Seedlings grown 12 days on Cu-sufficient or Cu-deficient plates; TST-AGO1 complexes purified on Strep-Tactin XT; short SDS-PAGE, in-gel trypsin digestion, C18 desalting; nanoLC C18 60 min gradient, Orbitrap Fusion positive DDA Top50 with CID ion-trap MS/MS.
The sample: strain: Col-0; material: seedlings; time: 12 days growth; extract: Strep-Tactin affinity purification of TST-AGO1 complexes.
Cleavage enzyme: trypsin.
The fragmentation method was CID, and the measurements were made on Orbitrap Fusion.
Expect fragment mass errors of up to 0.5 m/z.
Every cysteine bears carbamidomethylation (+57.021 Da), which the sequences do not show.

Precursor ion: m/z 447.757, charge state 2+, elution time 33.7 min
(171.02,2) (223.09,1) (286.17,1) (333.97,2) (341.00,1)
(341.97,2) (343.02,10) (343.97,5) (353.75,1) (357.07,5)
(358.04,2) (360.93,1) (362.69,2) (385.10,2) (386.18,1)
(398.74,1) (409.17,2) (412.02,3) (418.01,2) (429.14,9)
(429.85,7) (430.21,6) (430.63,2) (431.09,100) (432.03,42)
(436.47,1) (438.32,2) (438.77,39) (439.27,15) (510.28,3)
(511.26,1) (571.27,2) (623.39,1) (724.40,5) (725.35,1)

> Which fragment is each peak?
a(4): 357.07
y(6)^2: 362.69
prec-H2O^2: 438.77
y(4): 510.28
y(4)+i: 511.26
y(6): 724.40
y(6)+i: 725.35

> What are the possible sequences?
#1 VATLTYAR (confidence 99%)